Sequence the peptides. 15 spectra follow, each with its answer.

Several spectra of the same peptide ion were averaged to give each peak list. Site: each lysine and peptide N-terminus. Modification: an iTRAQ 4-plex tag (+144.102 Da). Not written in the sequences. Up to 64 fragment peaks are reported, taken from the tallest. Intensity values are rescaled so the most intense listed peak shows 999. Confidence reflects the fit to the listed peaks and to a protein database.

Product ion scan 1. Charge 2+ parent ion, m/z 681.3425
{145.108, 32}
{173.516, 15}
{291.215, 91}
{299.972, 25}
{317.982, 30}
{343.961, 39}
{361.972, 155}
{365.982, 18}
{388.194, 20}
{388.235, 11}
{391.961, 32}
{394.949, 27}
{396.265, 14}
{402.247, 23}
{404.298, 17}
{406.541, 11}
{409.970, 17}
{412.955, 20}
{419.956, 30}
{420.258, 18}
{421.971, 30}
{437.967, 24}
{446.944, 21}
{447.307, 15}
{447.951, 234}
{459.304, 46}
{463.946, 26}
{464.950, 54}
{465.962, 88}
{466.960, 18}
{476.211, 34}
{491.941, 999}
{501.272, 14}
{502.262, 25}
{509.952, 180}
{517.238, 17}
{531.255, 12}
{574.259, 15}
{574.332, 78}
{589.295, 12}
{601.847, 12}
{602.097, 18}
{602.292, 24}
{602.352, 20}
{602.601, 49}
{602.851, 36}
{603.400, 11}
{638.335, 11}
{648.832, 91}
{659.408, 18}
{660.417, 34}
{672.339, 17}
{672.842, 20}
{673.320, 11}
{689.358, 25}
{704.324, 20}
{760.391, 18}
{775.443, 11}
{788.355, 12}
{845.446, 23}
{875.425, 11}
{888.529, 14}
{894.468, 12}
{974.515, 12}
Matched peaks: 574.332 (y6), 689.358 (y7 +D), 845.446 (y9 +GV), 388.194 (b2 +NE), 517.238 (b3 +E), 574.259 (b4 +G), 788.355 (b6 +VD), 672.339 (precursor-H2O^2), 145.108 (whole tag), 672.842 (precursor-H2O^2 iso1)
Ranked matches: {"NEEGVDAGGLTR": "highly likely"}

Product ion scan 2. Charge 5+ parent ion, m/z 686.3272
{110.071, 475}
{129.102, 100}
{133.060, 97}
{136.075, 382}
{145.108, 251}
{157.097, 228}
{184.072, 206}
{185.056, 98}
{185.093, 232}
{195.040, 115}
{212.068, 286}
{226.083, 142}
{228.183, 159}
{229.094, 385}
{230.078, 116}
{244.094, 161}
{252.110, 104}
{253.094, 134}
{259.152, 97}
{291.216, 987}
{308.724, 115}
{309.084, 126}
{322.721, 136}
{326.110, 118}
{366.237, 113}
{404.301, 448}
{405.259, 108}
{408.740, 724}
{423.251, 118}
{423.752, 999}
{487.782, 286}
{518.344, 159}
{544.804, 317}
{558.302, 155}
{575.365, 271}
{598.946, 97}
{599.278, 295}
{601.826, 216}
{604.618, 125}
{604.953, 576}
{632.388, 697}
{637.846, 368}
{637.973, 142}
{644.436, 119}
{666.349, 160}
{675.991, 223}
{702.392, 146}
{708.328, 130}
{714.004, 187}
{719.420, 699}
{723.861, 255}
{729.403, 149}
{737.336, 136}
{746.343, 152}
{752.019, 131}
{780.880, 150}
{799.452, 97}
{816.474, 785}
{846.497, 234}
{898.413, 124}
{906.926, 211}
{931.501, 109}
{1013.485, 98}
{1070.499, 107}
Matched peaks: 291.216 (y1 +K), 404.301 (y2 +L), 518.344 (y3 +N), 575.365 (y4 +G), 632.388 (y5 +G), 719.420 (y6 +S), 816.474 (y7 +P), 408.740 (y7^2), 931.501 (y8 +D), 259.152 (b1 +N), 644.436 (b3 +KL), 322.721 (b3^2), 366.237 (b4^2 +S), 846.497 (b5 +D), 423.752 (b5^2), 487.782 (b6^2 +Q), 544.804 (b7^2 +N), 601.826 (b8^2 +N), 666.349 (b9^2 +E), 723.861 (b10^2 +D), 780.880 (b11^2 +N), 906.926 (b13^2 +HD), 604.953 (b13^3), 637.973 (b14^3 +V), 1013.485 (b15^2 +N), 675.991 (b15^3), 1070.499 (b16^2 +N), 714.004 (b16^3), 752.019 (b17^3 +N), 702.392 (y6-NH3), 799.452 (y7-NH3), 898.413 (b13-NH3^2), 157.097 (internal PS-CO), 185.093 (internal PS), 229.094 (internal NN), 230.078 (internal DN), 244.094 (internal DQ), 252.110 (internal NH), 253.094 (internal HD), 110.071 (Imm-H), 145.108 (whole tag)
Ranked matches: {"NKLSDQNNEDNHDVNNNNEDPSGGNLK": "almost certain"}

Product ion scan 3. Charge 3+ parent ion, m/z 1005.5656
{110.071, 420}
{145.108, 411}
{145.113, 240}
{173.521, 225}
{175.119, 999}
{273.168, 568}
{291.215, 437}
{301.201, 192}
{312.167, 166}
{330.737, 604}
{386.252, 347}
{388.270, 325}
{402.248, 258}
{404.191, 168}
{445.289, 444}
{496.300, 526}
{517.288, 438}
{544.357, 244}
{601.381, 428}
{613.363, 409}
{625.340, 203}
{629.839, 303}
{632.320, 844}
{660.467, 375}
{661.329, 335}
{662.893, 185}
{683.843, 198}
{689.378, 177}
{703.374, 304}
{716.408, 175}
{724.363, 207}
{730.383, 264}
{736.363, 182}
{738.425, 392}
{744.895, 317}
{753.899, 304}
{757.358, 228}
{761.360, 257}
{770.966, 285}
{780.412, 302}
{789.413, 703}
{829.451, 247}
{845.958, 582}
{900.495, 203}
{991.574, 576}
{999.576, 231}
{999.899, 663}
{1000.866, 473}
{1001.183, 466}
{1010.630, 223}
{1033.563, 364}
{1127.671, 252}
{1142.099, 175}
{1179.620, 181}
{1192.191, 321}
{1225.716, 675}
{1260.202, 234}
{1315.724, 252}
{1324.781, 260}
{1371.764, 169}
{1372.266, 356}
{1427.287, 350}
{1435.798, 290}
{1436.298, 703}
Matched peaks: 175.119 (y1 +R), 496.300 (y4 +ALH), 625.340 (y5 +E), 738.425 (y6 +L), 1010.630 (y7 +K), 1225.716 (y9 +SQ), 613.363 (y9^2), 1324.781 (y10 +V), 662.893 (y10^2), 991.574 (y16^2), 1127.671 (y17^2 +K), 1192.191 (y18^2 +E), 1371.764 (y21^2 +LMD), 273.168 (b1 +Q), 386.252 (b2 +L), 517.288 (b3 +M), 632.320 (b4 +D), 761.360 (b5 +E), 1033.563 (b6 +K), 629.839 (b8^2 +PQ), 703.374 (b9^2 +F), 753.899 (b10^2 +T), 789.413 (b11^2 +A), 845.958 (b12^2 +L), 1260.202 (b18^2), 744.895 (b10-H2O^2), 780.412 (b11-H2O^2), 999.899 (precursor-NH3^3), 402.248 (internal EK), 601.381 (internal SQKL), 110.071 (Imm-H), 145.108 (whole tag), 1372.266 (y21^2 iso1)
Ranked matches: {"QLMDEKPQFTALVSQKLEALHR": "almost certain"}

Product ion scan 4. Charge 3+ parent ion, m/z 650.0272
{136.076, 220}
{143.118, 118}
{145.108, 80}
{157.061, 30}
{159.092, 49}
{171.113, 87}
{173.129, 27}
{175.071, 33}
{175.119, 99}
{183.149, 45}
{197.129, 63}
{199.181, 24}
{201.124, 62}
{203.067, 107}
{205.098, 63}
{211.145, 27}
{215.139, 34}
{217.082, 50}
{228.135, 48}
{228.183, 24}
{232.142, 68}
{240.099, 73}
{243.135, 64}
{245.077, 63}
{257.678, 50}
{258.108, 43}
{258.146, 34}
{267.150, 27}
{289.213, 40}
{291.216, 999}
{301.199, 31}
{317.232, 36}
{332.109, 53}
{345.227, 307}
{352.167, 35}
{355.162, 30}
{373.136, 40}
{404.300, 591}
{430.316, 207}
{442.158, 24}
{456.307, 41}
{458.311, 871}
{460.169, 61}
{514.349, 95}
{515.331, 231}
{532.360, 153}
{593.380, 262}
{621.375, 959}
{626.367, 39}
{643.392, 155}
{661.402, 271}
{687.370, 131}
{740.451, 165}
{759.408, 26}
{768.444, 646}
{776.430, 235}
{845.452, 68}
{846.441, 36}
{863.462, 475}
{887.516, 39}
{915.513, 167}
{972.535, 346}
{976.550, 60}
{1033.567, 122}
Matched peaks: 291.216 (y1 +K), 404.300 (y2 +I), 532.360 (y3 +Q), 661.402 (y4 +E), 776.430 (y5 +D), 863.462 (y6 +S), 976.550 (y7 +L), 1033.567 (y8 +G), 232.142 (b1 +S), 345.227 (b2 +L), 458.311 (b3 +L), 621.375 (b4 +Y), 768.444 (b5 +F), 915.513 (b6 +F), 972.535 (b7 +G), 514.349 (y3-H2O), 515.331 (y3-NH3), 643.392 (y4-H2O), 759.408 (y5-NH3), 845.452 (y6-H2O), 846.441 (y6-NH3), 317.232 (a2), 430.316 (a3), 593.380 (a4), 740.451 (a5), 887.516 (a6), 143.118 (internal GL-CO), 171.113 (internal GL), 173.129 (internal LS-CO), 175.071 (internal SD-CO), 201.124 (internal LS), 203.067 (internal SD), 205.098 (internal FG), 217.082 (internal DE-CO), 240.099 (internal EQ-H2O), 245.077 (internal DE), 258.108 (internal EQ), 258.146 (internal GLS), 332.109 (internal SDE), 352.167 (internal FFG), 373.136 (internal DEQ), 460.169 (internal SDEQ), 136.076 (Imm-Y), 145.108 (whole tag)
Ranked matches: {"SLLYFFGLSDEQIK": "almost certain"}

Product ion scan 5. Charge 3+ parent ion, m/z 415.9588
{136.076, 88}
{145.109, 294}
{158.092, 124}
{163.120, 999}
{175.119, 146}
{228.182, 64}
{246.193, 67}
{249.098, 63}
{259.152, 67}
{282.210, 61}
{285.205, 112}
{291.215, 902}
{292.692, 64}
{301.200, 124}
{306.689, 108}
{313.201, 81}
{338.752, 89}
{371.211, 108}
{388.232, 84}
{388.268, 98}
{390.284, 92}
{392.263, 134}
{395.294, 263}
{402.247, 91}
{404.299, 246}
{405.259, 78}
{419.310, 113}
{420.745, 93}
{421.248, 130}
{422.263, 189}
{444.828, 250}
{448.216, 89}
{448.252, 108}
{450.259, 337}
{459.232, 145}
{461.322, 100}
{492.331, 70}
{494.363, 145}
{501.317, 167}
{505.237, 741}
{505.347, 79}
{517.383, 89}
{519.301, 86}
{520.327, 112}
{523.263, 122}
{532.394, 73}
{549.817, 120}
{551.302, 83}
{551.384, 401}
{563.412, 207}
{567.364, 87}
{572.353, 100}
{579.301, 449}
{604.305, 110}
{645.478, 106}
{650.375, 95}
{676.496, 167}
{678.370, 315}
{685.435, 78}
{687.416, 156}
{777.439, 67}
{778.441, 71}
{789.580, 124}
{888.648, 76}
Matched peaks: 291.215 (y1 +K), 563.412 (y2 +K), 282.210 (y2^2), 676.496 (y3 +L), 338.752 (y3^2), 789.580 (y4 +I), 395.294 (y4^2), 888.648 (y5 +V), 444.828 (y5^2), 494.363 (y6^2 +V), 259.152 (b1 +N), 145.109 (whole tag)
Ranked matches: {"NVVILKK": "almost certain"}

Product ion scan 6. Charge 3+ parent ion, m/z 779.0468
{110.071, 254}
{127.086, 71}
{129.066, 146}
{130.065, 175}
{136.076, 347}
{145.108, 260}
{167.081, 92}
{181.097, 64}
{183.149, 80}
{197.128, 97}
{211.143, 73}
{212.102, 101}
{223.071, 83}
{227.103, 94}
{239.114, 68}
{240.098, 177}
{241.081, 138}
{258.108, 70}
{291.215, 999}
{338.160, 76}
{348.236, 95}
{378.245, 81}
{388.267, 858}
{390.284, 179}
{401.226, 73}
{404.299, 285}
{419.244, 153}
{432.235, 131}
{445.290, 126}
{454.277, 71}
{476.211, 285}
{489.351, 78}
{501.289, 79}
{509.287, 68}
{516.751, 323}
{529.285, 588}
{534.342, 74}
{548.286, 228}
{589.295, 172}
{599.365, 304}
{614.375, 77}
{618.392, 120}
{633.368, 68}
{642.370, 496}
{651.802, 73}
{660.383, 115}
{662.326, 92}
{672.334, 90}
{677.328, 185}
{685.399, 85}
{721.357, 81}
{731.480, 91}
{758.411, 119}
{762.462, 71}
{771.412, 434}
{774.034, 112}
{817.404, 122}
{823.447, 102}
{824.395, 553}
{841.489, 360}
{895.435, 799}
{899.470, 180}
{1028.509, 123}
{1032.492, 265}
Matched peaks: 419.244 (y3 +MIR), 548.286 (y4 +E), 677.328 (y5 +E), 824.395 (y6 +F), 895.435 (y7 +A), 1032.492 (y8 +H), 516.751 (y8^2), 401.226 (b2 +QQ), 529.285 (b3 +Q), 642.370 (b4 +L), 771.412 (b5 +E), 899.470 (b6 +Q), 1028.509 (b7 +E), 501.289 (a3), 614.375 (a4), 110.071 (Imm-H), 145.108 (whole tag)
Ranked matches: {"QQQLEQEQFHAFEEMIR": "almost certain"}

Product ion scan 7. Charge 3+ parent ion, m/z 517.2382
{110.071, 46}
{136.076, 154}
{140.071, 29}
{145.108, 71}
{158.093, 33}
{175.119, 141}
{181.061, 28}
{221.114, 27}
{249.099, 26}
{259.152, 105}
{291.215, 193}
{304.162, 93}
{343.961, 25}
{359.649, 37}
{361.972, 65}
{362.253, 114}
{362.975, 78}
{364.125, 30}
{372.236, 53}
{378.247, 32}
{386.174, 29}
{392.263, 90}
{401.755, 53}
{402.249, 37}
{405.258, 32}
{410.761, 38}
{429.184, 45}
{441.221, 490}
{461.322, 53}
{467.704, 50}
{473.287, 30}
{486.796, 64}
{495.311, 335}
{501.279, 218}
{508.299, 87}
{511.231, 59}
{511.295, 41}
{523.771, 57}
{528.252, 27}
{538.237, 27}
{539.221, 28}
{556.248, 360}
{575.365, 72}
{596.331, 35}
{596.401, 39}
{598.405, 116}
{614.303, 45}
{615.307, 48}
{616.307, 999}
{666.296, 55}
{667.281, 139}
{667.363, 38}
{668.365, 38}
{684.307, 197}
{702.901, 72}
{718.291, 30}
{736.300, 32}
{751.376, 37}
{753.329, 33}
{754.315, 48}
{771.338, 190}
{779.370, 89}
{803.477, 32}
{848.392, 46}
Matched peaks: 175.119 (y1 +R), 304.162 (y2 +E), 441.221 (y3 +H), 221.114 (y3^2), 556.248 (y4 +D), 684.307 (y5 +Q), 771.338 (y6 +S), 386.174 (y6^2), 467.704 (y7^2 +Y), 259.152 (b1 +N), 372.236 (b2 +I), 501.279 (b3 +E), 616.307 (b4 +D), 779.370 (b5 +Y), 158.093 (y1-NH3), 538.237 (y4-H2O), 539.221 (y4-NH3), 666.296 (y5-H2O), 667.281 (y5-NH3), 753.329 (y6-H2O), 754.315 (y6-NH3), 848.392 (b6-H2O), 473.287 (a3), 751.376 (a5), 511.231 (precursor-H2O^3), 110.071 (Imm-H), 136.076 (Imm-Y), 145.108 (whole tag)
Ranked matches: {"NIEDYSQDHER": "almost certain"}

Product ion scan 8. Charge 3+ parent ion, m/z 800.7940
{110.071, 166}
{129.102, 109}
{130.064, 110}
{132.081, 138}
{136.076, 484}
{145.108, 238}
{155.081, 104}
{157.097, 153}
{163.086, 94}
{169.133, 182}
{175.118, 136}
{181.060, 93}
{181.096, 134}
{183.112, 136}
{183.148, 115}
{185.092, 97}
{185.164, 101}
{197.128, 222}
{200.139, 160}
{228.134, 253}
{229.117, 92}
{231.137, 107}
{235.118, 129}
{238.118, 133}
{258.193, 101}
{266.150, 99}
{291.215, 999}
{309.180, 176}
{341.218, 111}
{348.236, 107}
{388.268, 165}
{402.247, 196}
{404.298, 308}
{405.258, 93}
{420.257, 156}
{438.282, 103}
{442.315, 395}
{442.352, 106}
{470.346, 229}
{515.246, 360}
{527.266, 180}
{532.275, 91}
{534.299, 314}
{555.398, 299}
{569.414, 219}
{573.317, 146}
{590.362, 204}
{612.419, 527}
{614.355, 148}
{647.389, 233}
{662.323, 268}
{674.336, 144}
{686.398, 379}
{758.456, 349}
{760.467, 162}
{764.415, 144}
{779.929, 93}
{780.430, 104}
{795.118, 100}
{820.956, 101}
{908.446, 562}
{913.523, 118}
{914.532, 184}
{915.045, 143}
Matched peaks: 291.215 (y1 +K), 420.257 (y2 +E), 534.299 (y3 +N), 647.389 (y4 +L), 760.467 (y5 +L), 764.415 (b12^2), 820.956 (b13^2 +I), 402.247 (y2-H2O), 795.118 (precursor-NH3^3), 341.218 (internal LLN), 145.108 (whole tag)
Ranked matches: {"NQWSMSRPLLGLILLNEK": "highly likely"}

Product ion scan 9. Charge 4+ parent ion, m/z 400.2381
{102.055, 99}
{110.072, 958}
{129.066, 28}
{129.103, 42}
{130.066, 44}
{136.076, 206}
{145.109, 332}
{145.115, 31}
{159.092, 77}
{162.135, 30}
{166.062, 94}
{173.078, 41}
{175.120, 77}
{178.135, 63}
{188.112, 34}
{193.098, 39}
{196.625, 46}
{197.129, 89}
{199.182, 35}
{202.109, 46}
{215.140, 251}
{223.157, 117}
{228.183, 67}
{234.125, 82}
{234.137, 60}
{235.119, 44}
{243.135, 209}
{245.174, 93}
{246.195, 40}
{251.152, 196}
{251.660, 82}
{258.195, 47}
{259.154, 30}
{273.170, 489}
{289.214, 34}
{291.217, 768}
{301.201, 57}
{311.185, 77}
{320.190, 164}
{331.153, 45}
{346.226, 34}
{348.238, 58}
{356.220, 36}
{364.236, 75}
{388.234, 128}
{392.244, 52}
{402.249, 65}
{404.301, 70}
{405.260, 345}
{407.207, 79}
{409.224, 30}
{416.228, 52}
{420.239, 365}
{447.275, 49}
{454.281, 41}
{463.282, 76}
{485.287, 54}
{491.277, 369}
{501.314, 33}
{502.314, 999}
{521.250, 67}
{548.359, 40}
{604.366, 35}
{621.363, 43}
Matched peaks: 291.217 (y1 +K), 405.260 (y2 +N), 502.314 (y3 +P), 251.660 (y3^2), 320.190 (y4^2 +H), 273.170 (b1 +Q), 420.239 (b2 +F), 491.277 (b3 +A), 604.366 (b4 +L), 388.234 (y2-NH3), 485.287 (y3-NH3), 621.363 (y4-H2O), 245.174 (a1), 392.244 (a2), 463.282 (a3), 215.140 (internal LE-CO), 223.157 (internal LH-CO), 235.119 (internal HP), 243.135 (internal LE), 251.152 (internal LH), 356.220 (internal LEI), 364.236 (internal ILH), 102.055 (Imm-E), 110.072 (Imm-H), 145.109 (whole tag)
Ranked matches: {"QFALEILHPNK": "almost certain"}

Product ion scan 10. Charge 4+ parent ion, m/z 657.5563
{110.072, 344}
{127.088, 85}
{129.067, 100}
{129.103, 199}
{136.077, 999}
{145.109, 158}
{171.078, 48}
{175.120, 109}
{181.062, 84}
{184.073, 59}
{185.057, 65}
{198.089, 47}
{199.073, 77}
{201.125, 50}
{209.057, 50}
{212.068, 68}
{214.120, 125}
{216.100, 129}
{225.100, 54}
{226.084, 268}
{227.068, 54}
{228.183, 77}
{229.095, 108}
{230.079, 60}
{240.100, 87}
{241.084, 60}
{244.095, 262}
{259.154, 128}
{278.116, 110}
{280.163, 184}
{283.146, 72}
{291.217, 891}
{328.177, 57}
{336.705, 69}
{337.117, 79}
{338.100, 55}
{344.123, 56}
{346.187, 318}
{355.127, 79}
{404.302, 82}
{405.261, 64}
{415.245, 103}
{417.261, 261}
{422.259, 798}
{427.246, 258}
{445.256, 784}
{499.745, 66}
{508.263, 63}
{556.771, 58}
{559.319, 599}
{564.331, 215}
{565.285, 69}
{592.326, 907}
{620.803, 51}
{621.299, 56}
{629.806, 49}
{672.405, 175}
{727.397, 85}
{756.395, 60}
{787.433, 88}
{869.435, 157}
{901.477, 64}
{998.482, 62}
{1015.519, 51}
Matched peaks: 291.217 (y1 +K), 422.259 (y2 +M), 559.319 (y3 +H), 280.163 (y3^2), 672.405 (y4 +I), 336.705 (y4^2), 787.433 (y5 +D), 901.477 (y6 +N), 1015.519 (y7 +N), 508.263 (y7^2), 565.285 (y8^2 +N), 629.806 (y9^2 +E), 259.154 (b1 +N), 346.187 (b2 +S), 445.256 (b3 +V), 592.326 (b4 +F), 869.435 (b6 +YN), 998.482 (b7 +E), 499.745 (y7-NH3^2), 556.771 (y8-NH3^2), 620.803 (y9-H2O^2), 621.299 (y9-NH3^2), 328.177 (b2-H2O), 427.246 (b3-H2O), 417.261 (a3), 564.331 (a4), 216.100 (internal NE-CO), 226.084 (internal NE-H2O), 229.095 (internal NN), 230.079 (internal ND), 244.095 (internal NE), 278.116 (internal YN), 344.123 (internal NND), 110.072 (Imm-H), 136.077 (Imm-Y), 145.109 (whole tag)
Ranked matches: {"NSVFYNEQNEENNNDIHMK": "almost certain"}

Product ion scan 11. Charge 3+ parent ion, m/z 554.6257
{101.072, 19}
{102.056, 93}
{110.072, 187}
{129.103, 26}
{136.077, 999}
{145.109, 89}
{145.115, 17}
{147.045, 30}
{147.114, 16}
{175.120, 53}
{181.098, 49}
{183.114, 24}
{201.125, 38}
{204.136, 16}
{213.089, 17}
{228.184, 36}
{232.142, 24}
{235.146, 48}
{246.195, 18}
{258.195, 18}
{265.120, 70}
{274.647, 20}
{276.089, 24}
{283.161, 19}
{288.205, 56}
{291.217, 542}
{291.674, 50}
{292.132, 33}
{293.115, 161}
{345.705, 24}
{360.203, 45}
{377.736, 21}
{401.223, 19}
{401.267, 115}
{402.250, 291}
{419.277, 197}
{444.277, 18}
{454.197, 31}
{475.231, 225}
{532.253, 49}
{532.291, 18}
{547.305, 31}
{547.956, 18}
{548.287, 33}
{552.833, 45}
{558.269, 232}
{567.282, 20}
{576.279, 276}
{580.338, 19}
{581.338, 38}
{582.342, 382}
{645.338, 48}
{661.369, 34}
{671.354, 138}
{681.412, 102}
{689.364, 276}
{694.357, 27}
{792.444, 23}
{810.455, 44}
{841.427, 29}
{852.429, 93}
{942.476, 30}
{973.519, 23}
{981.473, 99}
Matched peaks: 291.217 (y1 +K), 419.277 (y2 +Q), 582.342 (y3 +Y), 291.674 (y3^2), 681.412 (y4 +V), 810.455 (y5 +E), 973.519 (y6 +Y), 232.142 (b1 +S), 360.203 (b2 +Q), 475.231 (b3 +D), 576.279 (b4 +T), 689.364 (b5 +I), 852.429 (b6 +Y), 981.473 (b7 +E), 401.267 (y2-H2O), 402.250 (y2-NH3), 283.161 (y3-NH3^2), 792.444 (y5-H2O), 558.269 (b4-H2O), 671.354 (b5-H2O), 548.287 (a4), 661.369 (a5), 265.120 (internal YE-CO), 292.132 (internal YQ), 293.115 (internal YE), 101.072 (Imm-Q), 102.056 (Imm-E), 136.077 (Imm-Y), 145.109 (whole tag)
Ranked matches: {"SQDTIYEVYQK": "almost certain"}

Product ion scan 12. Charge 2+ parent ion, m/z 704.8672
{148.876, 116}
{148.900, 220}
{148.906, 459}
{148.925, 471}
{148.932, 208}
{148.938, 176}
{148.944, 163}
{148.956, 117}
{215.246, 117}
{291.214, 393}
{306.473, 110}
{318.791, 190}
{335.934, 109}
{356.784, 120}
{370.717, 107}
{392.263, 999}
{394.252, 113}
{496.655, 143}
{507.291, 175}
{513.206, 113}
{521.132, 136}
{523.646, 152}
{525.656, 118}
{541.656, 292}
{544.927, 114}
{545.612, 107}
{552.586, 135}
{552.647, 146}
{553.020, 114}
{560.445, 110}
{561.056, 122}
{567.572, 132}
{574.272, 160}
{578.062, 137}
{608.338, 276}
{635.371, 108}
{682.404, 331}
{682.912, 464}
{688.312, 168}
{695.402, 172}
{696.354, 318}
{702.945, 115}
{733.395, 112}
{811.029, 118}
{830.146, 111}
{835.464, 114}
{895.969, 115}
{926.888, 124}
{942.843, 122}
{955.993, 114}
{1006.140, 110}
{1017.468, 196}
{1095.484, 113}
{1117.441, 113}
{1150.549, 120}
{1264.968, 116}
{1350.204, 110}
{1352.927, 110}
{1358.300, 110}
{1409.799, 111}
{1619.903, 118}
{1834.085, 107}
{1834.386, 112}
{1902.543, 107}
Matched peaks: 291.214 (y1 +K), 392.263 (y2 +T), 507.291 (y3 +D), 608.338 (y4 +T), 835.464 (y6 +NL), 574.272 (b4), 688.312 (b5 +N), 1017.468 (b8 +LTD), 696.354 (precursor-NH3^2)
Ranked matches: {"NNSNNLTDTK": "almost certain"}

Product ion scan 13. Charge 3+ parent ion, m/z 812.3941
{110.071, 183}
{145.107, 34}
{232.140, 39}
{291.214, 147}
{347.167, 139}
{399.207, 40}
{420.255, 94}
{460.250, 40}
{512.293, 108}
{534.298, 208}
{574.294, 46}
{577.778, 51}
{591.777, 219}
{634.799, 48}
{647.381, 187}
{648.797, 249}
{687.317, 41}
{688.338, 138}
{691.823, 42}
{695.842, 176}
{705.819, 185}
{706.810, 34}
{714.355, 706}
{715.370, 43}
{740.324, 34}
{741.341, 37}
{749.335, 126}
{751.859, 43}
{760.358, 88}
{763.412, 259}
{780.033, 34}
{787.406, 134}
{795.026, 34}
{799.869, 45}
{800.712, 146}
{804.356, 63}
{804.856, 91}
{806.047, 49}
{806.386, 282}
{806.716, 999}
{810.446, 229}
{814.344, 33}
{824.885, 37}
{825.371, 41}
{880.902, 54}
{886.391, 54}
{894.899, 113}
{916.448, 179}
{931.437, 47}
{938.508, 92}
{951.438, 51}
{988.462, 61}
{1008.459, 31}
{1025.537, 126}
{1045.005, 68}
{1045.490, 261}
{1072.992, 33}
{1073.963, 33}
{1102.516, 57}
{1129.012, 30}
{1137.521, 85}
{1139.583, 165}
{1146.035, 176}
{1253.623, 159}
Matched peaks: 291.214 (y1 +K), 420.255 (y2 +E), 534.298 (y3 +N), 647.381 (y4 +I), 810.446 (y5 +Y), 938.508 (y6 +Q), 1025.537 (y7 +S), 1139.583 (y8 +N), 1253.623 (y9 +N), 695.842 (y10^2 +H), 760.358 (y11^2 +E), 824.885 (y12^2 +E), 931.437 (y14^2 +NV), 988.462 (y15^2 +N), 1045.005 (y16^2 +L), 1102.516 (y17^2 +D), 232.140 (b1 +S), 347.167 (b2 +D), 460.250 (b3 +L), 574.294 (b4 +N), 688.338 (b5 +N), 787.406 (b6 +V), 916.448 (b7 +E), 1045.490 (b8 +E), 591.777 (b9^2 +H), 648.797 (b10^2 +N), 705.819 (b11^2 +N), 749.335 (b12^2 +S), 894.899 (b14^2 +QY), 951.438 (b15^2 +I), 1008.459 (b16^2 +N), 751.859 (y11-NH3^2), 740.324 (b12-H2O^2), 804.356 (b13-H2O^2), 804.856 (b13-NH3^2), 886.391 (b14-NH3^2), 806.386 (precursor-H2O^3), 806.716 (precursor-NH3^3), 110.071 (Imm-H), 145.107 (whole tag)
Ranked matches: {"SDLNNVEEHNNSQYINEK": "almost certain"}

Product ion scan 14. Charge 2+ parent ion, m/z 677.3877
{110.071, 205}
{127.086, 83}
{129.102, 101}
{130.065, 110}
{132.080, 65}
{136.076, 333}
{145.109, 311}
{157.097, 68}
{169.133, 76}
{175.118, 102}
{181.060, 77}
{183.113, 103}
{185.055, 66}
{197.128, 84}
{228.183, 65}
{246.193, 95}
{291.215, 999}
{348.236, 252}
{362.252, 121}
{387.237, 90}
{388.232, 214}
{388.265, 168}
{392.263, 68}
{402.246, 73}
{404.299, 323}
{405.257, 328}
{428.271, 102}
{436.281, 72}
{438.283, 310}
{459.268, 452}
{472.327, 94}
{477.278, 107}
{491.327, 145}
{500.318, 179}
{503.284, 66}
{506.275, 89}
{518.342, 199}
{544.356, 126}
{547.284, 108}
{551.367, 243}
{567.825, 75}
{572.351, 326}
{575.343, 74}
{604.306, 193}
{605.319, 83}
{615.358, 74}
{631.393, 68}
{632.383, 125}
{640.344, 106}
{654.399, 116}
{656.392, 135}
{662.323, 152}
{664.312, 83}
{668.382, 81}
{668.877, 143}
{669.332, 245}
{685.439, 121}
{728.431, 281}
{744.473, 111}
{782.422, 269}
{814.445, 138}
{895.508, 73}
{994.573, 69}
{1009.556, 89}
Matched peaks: 175.118 (y1 +R), 506.275 (y4 +MLS), 669.332 (y5 +Y), 782.422 (y6 +I), 895.508 (y7 +I), 1009.556 (y8 +N), 459.268 (b3 +SLN), 572.351 (b4 +I), 685.439 (b5 +I), 544.356 (a4), 668.382 (precursor-H2O^2), 668.877 (precursor-NH3^2), 136.076 (Imm-Y), 145.109 (whole tag)
Ranked matches: {"SLNIIYMLSR": "almost certain"}

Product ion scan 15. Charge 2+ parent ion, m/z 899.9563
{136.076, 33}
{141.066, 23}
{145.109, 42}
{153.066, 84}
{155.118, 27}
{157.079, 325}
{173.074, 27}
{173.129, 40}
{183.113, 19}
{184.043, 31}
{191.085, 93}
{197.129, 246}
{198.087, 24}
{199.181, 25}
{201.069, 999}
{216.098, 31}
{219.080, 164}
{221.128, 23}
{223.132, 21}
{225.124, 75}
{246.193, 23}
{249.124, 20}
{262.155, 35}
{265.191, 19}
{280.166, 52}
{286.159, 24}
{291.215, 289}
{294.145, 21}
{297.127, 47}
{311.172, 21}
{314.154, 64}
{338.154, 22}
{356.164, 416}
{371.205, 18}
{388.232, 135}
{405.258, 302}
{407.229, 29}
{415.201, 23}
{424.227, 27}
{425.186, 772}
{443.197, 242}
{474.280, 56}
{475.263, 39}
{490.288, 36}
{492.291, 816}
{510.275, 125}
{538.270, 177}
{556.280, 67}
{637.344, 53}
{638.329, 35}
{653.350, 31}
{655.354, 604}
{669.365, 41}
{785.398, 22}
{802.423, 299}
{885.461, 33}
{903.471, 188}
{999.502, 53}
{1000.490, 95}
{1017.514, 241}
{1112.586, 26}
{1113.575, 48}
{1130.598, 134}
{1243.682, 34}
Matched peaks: 291.215 (y1 +K), 405.258 (y2 +N), 492.291 (y3 +S), 655.354 (y4 +Y), 802.423 (y5 +F), 903.471 (y6 +T), 1017.514 (y7 +N), 1130.598 (y8 +I), 1243.682 (y9 +I), 388.232 (y2-NH3), 474.280 (y3-H2O), 475.263 (y3-NH3), 637.344 (y4-H2O), 638.329 (y4-NH3), 785.398 (y5-NH3), 885.461 (y6-H2O), 999.502 (y7-H2O), 1000.490 (y7-NH3), 1112.586 (y8-H2O), 1113.575 (y8-NH3), 198.087 (internal NT-H2O), 216.098 (internal NT), 221.128 (internal TF-CO), 249.124 (internal TF), 136.076 (Imm-Y), 145.109 (whole tag)
Ranked matches: {"MS(+79.97)LIINTFYSNK": "almost certain"}

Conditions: Source organism: Plasmodium falciparum. Which fragmentation method? HCD.